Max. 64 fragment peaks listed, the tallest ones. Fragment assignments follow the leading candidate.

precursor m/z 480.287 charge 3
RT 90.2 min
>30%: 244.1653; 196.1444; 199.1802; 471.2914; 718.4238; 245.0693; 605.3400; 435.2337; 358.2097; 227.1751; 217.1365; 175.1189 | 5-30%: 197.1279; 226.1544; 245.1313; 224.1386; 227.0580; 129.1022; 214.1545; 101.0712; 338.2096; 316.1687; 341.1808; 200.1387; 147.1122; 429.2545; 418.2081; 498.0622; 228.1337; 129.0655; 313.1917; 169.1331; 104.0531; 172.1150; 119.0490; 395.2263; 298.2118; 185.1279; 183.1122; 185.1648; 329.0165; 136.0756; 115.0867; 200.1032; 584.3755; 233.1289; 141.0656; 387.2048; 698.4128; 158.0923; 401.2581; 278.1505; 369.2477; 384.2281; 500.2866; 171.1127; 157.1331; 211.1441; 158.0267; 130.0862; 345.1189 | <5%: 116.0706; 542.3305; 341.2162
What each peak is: 147.1122: y1 +K, 244.1653: y2 +P, 584.3755: y5 +ILN, 698.4128: y6 +N, 227.1751: b2 +IL, 358.2097: b3 +M, 471.2914: b4 +L, 542.3305: b5 +A, 129.1022: y1-18, 130.0862: y1-17, 226.1544: y2-18, 341.1808: y3-17, 199.1802: a2, 316.1687: int MLA, 341.2162: int NIL, 387.2048: int MLAA, 101.0712: immonium Q, 104.0531: immonium M
Putative peptide: ILMLAAQNILNPK [50%]; else LLMLAAQNILNPK [50%]
Mass alone cannot separate the I and L versions.
Measured neutral mass: 1437.839 Da

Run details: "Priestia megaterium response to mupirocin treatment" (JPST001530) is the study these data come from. Species: Priestia megaterium NBRC 15308 = ATCC 14581. Recorded for this sample: strain: NBRC 15308 (ATCC 14581). The digesting enzyme was trypsin. The instrument used was Q Exactive.